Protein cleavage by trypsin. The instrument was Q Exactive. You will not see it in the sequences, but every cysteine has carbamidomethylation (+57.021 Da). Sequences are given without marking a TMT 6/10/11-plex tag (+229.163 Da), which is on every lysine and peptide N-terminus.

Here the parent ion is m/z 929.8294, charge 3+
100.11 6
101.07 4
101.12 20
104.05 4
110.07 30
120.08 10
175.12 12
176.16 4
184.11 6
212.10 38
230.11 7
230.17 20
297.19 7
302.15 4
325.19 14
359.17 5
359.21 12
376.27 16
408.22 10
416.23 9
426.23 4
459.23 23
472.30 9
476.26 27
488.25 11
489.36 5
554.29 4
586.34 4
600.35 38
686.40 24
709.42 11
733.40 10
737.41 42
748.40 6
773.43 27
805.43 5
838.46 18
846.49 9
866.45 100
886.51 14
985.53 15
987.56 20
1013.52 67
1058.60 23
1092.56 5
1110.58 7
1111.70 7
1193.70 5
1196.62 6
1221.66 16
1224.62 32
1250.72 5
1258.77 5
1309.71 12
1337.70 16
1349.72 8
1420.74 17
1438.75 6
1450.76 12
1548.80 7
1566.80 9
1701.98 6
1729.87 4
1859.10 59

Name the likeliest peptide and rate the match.
1) ELQHEFPNITQYATLSPIPGFR	99%

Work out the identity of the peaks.
y(1) = 175.12; y(4) = 476.26; y(6) = 686.40; y(7) = 773.43; y(8) = 886.51; y(9) = 987.56; y(10) = 1058.60; y(11) = 1221.66; y(12) = 1349.72; y(13) = 1450.76; b(1) = 359.21; b(2) = 472.30; b(3) = 600.35; b(4) = 737.41; b(5) = 866.45; b(6) = 1013.52; b(7) = 1110.58; b(8) = 1224.62; b(9) = 1337.70; b(10) = 1438.75; b(11) = 1566.80; b(12) = 1729.87; y(4)-NH3 = 459.23; b(7)-H2O = 1092.56; b(10)-H2O = 1420.74; b(11)-H2O = 1548.80; b(19)-NH3++ = 1196.62; a(4) = 709.42; a(5) = 838.46; a(6) = 985.53; a(9) = 1309.71; int(PN-CO) = 184.11; int(PN) = 212.10; int(TQ) = 230.11; int(PGF) = 302.15; int(PNI) = 325.19; int(FPN) = 359.17; int(PNIT) = 426.23; int(PNITQ) = 554.29; imm(Q) = 101.07; imm(H) = 110.07; imm(F) = 120.08; whole tag = 230.17